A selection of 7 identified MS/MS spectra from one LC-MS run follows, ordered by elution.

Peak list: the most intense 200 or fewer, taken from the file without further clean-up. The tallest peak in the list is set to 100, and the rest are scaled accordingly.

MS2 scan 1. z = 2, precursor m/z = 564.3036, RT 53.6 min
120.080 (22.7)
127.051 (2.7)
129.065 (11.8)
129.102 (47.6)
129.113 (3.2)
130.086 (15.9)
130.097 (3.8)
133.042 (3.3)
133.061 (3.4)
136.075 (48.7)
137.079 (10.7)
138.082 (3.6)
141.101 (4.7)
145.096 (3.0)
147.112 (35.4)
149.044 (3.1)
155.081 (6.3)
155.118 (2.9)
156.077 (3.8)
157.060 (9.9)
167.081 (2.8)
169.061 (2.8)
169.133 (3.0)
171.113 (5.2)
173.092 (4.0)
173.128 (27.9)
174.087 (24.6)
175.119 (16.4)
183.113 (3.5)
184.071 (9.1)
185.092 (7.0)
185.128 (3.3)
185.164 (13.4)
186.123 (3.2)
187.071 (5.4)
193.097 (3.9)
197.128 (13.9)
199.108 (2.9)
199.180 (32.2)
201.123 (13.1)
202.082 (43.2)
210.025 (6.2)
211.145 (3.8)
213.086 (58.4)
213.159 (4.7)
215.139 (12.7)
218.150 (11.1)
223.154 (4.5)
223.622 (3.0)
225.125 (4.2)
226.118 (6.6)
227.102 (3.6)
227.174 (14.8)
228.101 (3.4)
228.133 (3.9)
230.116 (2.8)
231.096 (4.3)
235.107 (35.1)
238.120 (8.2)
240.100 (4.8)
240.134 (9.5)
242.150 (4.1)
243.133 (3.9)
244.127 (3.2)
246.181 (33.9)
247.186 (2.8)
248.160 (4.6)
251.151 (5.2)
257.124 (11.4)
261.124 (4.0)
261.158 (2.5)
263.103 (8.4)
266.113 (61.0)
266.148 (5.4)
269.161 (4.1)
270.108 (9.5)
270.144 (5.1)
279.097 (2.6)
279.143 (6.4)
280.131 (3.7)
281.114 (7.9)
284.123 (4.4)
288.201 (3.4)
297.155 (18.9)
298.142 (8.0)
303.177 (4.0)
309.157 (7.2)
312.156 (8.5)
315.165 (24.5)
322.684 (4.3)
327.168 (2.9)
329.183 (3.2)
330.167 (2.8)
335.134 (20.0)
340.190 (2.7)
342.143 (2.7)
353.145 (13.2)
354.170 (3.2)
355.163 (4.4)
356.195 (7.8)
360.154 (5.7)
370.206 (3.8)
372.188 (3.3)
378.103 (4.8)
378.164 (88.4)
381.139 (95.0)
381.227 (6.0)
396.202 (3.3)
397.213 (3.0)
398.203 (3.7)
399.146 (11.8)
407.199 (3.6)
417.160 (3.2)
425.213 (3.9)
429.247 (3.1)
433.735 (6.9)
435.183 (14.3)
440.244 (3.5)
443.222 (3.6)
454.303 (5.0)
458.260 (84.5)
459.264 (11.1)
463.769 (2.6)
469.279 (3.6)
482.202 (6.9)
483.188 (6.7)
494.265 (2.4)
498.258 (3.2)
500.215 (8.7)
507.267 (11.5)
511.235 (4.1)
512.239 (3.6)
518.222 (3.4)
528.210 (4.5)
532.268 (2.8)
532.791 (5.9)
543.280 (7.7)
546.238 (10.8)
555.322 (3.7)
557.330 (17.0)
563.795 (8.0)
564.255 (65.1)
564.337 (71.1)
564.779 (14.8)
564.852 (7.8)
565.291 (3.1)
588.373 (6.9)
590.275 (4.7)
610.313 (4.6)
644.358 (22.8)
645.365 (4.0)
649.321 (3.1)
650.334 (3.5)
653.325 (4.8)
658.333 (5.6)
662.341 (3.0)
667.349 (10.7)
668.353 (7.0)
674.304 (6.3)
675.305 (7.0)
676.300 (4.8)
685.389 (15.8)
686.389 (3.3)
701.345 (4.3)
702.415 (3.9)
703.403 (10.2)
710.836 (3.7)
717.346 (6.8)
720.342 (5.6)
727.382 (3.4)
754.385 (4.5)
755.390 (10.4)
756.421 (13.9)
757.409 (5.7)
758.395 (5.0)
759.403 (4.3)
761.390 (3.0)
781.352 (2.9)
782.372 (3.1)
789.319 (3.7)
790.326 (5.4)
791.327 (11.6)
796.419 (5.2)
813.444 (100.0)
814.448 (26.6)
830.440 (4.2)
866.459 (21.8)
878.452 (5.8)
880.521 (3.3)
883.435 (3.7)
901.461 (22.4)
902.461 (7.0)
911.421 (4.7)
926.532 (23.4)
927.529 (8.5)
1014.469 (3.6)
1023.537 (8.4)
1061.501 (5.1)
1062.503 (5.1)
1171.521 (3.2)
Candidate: KEGGQLDGPVK
Estimated confidence: fairly high
Precursor error: -5.0 ppm | From protein: Serine/threonine-protein phosphatase (Ppp3cc, A0A8C2MW37)
Peak assignments:
* 129.10 = y1-H2O
* 130.09 = y1-NH3
* 147.11 = y1
* 240.13 = b2-H2O
* 246.18 = y2
* 247.19 = y2 iso1
* 297.16 = b3-H2O
* 298.14 = b3-NH3
* 315.17 = b3
* 355.16 = b4-NH3
* 370.21 = y7-NH3++
* 372.19 = b4
* 498.26 = y5-NH3
* 756.42 = y7
* 796.42 = y8-NH3
* 813.44 = y8
* 814.45 = y8 iso1

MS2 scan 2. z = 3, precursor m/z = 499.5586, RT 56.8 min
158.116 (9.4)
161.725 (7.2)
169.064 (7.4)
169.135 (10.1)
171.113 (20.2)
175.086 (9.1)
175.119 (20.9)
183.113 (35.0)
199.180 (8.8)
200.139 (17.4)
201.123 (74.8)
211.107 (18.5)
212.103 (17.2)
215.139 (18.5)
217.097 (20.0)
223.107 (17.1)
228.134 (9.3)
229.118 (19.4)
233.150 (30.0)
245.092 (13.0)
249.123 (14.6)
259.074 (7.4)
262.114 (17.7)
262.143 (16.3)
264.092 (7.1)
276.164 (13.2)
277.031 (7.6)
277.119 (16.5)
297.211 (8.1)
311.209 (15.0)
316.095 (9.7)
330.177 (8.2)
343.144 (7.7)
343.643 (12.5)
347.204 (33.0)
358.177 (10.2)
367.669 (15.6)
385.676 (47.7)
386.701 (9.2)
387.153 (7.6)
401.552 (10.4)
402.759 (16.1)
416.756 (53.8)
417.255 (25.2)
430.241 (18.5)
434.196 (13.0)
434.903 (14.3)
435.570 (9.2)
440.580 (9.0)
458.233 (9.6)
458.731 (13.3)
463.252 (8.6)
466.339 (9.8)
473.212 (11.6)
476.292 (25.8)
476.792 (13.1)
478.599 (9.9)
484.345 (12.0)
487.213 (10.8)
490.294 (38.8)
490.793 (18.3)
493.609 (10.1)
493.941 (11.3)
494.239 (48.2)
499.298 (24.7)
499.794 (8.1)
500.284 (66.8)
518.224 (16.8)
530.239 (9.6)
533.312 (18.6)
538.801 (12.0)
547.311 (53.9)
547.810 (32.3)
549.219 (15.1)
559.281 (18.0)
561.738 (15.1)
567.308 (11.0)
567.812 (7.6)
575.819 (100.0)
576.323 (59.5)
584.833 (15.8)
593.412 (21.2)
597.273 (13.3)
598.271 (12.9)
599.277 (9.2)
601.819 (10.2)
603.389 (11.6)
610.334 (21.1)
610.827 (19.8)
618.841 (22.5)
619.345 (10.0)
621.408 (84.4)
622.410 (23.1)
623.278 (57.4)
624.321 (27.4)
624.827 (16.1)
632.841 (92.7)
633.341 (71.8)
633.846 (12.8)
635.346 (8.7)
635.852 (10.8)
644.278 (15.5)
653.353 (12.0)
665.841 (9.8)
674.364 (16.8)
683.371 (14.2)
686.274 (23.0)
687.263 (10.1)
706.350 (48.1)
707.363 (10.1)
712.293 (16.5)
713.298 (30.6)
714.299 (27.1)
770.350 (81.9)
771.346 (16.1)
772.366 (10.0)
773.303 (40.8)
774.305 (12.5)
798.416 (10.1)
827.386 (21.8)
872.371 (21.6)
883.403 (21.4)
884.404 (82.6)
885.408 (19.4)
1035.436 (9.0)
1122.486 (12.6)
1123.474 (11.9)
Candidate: FNLSYVSHDGDDK
Estimated confidence: fairly high
Precursor error: -2.6 ppm | From protein: threonine--tRNA ligase (Tars1, G3HIQ0)
Peak assignments:
* 245.09 = b2-NH3
* 262.11 = b2
* 262.14 = y2
* 343.64 = y6++
* 347.20 = a3
* 358.18 = b3-NH3
* 387.15 = y7++
* 434.20 = y4
* 518.22 = y9++
* 549.22 = y5
* 561.74 = y10++
* 686.27 = y6
* 706.35 = b6-H2O
* 773.30 = y7
* 774.31 = y7 iso1
* 872.37 = y8
* 1035.44 = y9
* 1122.49 = y10

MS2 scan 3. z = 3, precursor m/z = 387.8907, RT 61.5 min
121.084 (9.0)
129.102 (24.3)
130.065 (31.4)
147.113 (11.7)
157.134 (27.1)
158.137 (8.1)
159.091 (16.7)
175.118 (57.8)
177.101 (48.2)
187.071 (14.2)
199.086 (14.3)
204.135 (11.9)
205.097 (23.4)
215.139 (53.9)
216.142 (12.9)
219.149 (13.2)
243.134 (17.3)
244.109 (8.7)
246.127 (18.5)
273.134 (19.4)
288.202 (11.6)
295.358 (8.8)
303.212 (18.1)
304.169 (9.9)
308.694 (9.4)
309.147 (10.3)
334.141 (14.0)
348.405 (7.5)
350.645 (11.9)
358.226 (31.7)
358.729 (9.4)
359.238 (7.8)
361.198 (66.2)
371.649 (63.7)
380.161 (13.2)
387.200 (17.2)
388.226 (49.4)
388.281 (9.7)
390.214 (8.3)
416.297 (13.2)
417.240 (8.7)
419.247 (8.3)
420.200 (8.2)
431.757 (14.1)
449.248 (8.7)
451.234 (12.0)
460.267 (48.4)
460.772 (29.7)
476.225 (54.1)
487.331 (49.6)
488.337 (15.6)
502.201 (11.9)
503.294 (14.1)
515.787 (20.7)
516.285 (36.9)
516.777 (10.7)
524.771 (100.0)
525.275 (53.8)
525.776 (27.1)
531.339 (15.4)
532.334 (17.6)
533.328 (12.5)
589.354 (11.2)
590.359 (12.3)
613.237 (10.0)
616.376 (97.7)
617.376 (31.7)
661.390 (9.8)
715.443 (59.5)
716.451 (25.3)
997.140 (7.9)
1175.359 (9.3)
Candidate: IEGFVEALKR
Estimated confidence: high
Precursor error: -4.4 ppm | From protein: Translation initiation factor eIF2B subunit beta (Eif2b2, A0A8C2MKR7)
Peak assignments:
* 175.12 = y1
* 215.14 = a2
* 216.14 = a2 iso1
* 243.13 = b2
* 303.21 = y2
* 308.69 = y5++
* 334.14 = internal-EGF
* 358.23 = y6++
* 358.73 = y6++ iso1
* 416.30 = y3
* 431.76 = y7++
* 460.27 = y8++
* 460.77 = y8++ iso1
* 487.33 = y4
* 488.34 = y4 iso1
* 515.79 = y9-H2O++
* 616.38 = y5
* 617.38 = y5 iso1
* 715.44 = y6
* 716.45 = y6 iso1

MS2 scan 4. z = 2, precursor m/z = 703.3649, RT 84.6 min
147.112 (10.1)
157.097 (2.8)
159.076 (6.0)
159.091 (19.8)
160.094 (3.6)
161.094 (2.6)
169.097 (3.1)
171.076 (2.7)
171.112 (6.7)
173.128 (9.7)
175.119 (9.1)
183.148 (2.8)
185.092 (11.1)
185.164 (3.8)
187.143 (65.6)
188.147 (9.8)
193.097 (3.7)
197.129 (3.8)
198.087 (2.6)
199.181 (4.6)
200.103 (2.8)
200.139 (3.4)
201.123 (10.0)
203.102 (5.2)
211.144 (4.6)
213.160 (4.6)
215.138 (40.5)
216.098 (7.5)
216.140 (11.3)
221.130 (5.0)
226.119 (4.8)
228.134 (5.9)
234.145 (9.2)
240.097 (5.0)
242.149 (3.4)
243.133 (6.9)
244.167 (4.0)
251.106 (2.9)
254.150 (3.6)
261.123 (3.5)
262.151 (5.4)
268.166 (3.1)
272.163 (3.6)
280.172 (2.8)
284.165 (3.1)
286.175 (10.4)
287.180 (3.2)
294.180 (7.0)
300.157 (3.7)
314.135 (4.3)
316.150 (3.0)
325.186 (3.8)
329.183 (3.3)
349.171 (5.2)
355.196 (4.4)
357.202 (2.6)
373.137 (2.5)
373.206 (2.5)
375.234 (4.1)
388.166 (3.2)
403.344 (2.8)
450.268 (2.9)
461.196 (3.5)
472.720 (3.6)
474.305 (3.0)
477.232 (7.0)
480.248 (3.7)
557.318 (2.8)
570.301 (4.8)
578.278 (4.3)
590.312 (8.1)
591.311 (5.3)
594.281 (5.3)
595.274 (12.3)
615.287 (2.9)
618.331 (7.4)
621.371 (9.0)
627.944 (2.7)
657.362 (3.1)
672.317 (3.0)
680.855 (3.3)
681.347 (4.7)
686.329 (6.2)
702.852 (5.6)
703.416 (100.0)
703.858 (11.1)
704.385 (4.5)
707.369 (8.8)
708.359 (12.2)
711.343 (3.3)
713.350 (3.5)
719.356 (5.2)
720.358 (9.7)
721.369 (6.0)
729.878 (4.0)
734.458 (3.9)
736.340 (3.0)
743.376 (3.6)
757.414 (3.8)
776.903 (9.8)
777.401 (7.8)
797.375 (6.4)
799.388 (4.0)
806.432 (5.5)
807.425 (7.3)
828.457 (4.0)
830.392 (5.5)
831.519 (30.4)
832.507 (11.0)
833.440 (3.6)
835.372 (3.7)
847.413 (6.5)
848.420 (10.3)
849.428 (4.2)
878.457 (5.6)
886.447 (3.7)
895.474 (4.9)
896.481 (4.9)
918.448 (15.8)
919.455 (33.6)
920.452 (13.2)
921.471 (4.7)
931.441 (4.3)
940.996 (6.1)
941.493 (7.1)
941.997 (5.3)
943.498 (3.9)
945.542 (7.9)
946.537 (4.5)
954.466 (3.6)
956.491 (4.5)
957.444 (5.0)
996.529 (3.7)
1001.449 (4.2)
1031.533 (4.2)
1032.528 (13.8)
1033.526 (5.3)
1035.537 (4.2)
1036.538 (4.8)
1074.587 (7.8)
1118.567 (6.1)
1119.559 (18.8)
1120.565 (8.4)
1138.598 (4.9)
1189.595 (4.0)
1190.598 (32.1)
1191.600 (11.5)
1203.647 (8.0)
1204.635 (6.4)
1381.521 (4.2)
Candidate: TTEENPIFVISR
Estimated confidence: fairly high
Precursor error: -6.9 ppm
Peak assignments:
* 175.12 = y1
* 185.09 = b2-H2O
* 203.10 = b2
* 262.15 = y2
* 314.14 = b3-H2O
* 375.23 = y3
* 461.20 = b4
* 474.31 = y4
* 621.37 = y5
* 734.46 = y6
* 831.52 = y7
* 945.54 = y8
* 946.54 = y8 iso1
* 1074.59 = y9
* 1203.65 = y10
Likely also present: TLASLAQELQDSK [z=2] - y1 147.11, b2 215.14, y2 234.15, b3 286.18, y3 349.17, b4 373.21, y4 477.23, y5 590.31, y6 719.36, y7 847.41, y8 918.45, y9 1031.53, y10 1118.57

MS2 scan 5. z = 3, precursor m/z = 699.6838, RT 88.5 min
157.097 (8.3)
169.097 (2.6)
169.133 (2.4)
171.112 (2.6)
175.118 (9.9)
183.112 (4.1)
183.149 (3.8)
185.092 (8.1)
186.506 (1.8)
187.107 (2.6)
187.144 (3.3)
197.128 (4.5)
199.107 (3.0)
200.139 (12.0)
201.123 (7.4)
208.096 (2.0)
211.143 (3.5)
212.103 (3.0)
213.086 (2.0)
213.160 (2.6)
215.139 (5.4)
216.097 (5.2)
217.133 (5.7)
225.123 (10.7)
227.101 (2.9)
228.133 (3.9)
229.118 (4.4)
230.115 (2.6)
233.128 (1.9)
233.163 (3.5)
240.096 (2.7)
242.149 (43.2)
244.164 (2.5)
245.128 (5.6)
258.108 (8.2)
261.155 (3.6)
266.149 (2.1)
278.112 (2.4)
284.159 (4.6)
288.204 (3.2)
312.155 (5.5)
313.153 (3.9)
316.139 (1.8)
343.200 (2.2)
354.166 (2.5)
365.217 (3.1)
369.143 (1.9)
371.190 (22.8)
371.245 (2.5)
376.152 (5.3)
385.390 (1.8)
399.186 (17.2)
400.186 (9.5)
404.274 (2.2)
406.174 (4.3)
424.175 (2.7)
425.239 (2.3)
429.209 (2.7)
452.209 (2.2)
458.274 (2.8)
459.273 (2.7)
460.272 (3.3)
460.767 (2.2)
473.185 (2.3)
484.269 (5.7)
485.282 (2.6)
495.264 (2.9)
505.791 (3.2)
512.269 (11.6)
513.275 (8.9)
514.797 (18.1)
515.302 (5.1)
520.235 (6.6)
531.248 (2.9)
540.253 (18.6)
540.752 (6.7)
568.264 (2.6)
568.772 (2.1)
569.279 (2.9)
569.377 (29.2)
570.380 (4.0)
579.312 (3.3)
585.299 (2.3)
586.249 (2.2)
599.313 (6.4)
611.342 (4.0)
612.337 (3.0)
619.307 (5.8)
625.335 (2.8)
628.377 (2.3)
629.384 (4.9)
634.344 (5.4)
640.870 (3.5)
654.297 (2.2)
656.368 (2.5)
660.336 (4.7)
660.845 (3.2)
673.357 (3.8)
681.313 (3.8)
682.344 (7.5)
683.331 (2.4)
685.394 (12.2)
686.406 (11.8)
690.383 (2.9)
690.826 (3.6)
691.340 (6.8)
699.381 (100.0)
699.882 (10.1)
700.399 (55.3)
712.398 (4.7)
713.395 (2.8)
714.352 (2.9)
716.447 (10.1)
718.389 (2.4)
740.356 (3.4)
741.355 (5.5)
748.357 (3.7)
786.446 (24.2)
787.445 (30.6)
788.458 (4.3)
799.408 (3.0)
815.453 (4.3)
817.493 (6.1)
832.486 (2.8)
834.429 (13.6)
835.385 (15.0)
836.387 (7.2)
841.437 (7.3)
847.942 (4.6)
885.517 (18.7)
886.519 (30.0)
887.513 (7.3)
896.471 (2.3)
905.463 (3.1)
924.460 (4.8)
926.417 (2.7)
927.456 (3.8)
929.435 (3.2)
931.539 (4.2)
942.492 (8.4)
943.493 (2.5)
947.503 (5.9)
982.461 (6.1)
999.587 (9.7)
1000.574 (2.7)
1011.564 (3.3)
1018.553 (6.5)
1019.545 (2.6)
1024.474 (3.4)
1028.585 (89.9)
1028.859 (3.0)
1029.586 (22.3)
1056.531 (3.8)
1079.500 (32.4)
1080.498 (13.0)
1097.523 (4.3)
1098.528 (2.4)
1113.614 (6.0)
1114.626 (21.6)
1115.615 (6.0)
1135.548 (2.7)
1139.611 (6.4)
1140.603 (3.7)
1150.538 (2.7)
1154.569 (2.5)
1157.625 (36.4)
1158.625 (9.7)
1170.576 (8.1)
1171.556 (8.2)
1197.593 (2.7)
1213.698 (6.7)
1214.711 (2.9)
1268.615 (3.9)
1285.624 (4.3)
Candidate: TKEIFTNLAPFSEVSGDGGK
Estimated confidence: fairly high
Precursor error: -6.2 ppm
Peak assignments:
* 187.11 = y2-NH3
* 228.13 = b4-NH3++
* 261.16 = y3
* 520.24 = y6
* 531.25 = y11-H2O++
* 540.25 = y11++
* 540.75 = y11++ iso1
* 619.31 = y7
* 748.36 = y8
* 834.43 = b7
* 835.39 = y9
* 836.39 = y9 iso1
* 947.50 = b8
* 982.46 = y10
* 1018.55 = b9
* 1079.50 = y11
* 1080.50 = y11 iso1
* 1115.62 = b10
* 1150.54 = y12
Likely also present: LDNNTELSFFAK [z=2] - b2 229.12, y3 365.22, y6 712.40, y8 942.49, y9 1056.53, y10 1170.58

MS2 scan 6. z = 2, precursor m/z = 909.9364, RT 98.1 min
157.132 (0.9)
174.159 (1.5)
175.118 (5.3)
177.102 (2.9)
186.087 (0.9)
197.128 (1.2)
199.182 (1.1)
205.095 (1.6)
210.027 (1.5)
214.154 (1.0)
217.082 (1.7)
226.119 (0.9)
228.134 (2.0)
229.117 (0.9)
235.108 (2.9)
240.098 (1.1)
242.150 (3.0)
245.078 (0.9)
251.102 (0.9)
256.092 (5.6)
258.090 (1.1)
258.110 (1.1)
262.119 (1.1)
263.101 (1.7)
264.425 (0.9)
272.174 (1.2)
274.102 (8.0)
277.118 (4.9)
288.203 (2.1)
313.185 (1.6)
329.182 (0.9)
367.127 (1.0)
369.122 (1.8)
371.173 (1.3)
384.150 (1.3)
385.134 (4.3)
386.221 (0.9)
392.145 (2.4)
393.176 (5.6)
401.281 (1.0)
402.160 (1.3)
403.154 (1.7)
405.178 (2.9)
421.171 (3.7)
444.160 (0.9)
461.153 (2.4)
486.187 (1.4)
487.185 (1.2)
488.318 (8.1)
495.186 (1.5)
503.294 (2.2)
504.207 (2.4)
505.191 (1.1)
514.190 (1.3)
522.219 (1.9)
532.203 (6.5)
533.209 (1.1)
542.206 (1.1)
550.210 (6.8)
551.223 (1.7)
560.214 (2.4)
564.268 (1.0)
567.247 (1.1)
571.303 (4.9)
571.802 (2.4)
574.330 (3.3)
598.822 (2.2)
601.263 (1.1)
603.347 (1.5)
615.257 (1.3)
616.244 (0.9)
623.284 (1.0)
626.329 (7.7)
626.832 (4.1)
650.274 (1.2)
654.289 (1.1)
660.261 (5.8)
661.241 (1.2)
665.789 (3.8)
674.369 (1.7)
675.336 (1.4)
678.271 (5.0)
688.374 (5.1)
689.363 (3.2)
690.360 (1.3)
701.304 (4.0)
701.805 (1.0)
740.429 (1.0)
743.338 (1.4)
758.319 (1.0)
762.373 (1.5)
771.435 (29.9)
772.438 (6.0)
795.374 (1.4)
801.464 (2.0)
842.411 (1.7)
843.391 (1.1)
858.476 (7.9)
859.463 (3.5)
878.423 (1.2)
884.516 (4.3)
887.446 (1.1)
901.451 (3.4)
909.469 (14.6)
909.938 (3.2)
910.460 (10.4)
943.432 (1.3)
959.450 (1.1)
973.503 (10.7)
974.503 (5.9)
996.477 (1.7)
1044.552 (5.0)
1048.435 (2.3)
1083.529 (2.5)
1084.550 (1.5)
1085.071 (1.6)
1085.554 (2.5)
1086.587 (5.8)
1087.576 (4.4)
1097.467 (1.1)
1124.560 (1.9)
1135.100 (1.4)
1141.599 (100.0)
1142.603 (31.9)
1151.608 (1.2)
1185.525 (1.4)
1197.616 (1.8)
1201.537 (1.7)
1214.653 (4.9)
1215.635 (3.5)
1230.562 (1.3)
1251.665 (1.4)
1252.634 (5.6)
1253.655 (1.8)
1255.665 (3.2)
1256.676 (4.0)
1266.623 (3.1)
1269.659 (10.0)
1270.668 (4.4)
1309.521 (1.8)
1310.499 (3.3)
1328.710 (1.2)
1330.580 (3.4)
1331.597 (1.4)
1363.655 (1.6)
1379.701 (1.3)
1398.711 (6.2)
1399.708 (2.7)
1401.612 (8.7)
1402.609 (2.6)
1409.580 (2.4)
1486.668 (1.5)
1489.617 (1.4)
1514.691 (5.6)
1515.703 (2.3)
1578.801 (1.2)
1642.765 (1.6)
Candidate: GTDFEQPC[+57.0215]LPADSLLR
Estimated confidence: high
Precursor error: -2.0 ppm
Peak assignments:
* 175.12 = y1
* 217.08 = internal-TD
* 226.12 = internal-QP
* 235.11 = internal-DF-CO
* 240.10 = internal-EQ-H2O
* 256.09 = b3-H2O
* 258.09 = internal-PC[+57.0215]
* 258.11 = internal-EQ
* 263.10 = internal-DF
* 274.10 = b3
* 277.12 = internal-FE
* 288.20 = y2
* 371.17 = internal-PC[+57.0215]L
* 392.15 = internal-DFE
* 393.18 = a4
* 401.28 = y3
* 405.18 = internal-FEQ
* 421.17 = b4
* 488.32 = y4
* 522.22 = a5
* 532.20 = b5-H2O
* 533.21 = b5-H2O iso1
* 550.21 = b5
* 571.30 = y10++
* 571.80 = y10++ iso1
* 603.35 = y5
* 626.33 = y11-H2O++
* 626.83 = y11-H2O++ iso1
* 650.27 = a6
* 654.29 = internal-PC[+57.0215]LPAD
* 660.26 = b6-H2O
* 661.24 = b6-NH3
* 678.27 = b6
* 771.44 = y7
* 772.44 = y7 iso1
* 884.52 = y8
* 909.94 = p++
* 1044.55 = y9
* 1048.44 = b9
* 1141.60 = y10
* 1142.60 = y10 iso1
* 1252.63 = y11-NH3
* 1269.66 = y11
* 1270.67 = y11 iso1
* 1398.71 = y12
* 1399.71 = y12 iso1

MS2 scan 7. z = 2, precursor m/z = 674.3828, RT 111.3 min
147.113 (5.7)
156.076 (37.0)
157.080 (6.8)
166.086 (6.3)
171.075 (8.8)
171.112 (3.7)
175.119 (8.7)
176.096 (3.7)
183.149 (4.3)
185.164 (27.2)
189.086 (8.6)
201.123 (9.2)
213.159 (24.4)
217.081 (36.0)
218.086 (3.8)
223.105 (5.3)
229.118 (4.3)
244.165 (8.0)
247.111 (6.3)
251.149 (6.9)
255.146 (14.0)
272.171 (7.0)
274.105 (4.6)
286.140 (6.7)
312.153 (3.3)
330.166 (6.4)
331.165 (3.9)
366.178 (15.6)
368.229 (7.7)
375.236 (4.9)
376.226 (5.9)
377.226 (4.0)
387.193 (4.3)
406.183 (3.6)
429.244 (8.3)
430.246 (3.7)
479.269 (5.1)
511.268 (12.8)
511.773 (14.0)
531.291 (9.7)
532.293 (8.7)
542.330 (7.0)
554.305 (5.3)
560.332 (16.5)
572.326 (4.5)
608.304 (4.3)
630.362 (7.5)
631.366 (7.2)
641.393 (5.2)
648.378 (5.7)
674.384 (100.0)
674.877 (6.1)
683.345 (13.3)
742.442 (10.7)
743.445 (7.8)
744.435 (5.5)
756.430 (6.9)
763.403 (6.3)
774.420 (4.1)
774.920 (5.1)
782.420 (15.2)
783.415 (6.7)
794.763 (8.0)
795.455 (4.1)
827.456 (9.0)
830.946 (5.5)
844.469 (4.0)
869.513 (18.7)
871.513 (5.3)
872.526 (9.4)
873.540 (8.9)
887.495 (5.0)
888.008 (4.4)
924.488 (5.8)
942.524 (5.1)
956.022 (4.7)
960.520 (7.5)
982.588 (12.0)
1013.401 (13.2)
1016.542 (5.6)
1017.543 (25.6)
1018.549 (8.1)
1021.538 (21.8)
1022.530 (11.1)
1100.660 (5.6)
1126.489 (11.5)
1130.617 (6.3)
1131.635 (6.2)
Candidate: DLHLLEEIIPR
Estimated confidence: high
Precursor error: -3.5 ppm
Peak assignments:
* 175.12 = y1
* 201.12 = a2
* 229.12 = b2
* 255.15 = y2-NH3
* 272.17 = y2
* 366.18 = b3
* 368.23 = y3-NH3
* 479.27 = b4
* 560.33 = y9++
* 674.38 = p++
* 756.43 = y6
* 869.51 = y7
* 982.59 = y8
Likely also present: TDIGDTIVYLVH [z=2] - y1 156.08, b2 217.08, b3 330.17, y4 531.29, y5 630.36, y6 743.45, y9 1016.54

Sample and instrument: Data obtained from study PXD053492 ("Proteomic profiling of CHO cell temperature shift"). Origin (species): Cricetulus griseus. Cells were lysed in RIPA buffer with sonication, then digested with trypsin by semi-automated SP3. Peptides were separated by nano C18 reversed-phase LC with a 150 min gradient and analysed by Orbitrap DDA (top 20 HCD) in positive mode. Conditions of this sample: strain: CHO-K1 (monoclonal antibody producing); material: cells; medium: SFM-II; treatment: temperature shift to 31 °C. Proteolytic enzyme: trypsin. Spectra were recorded on Orbitrap Eclipse using HCD fragmentation.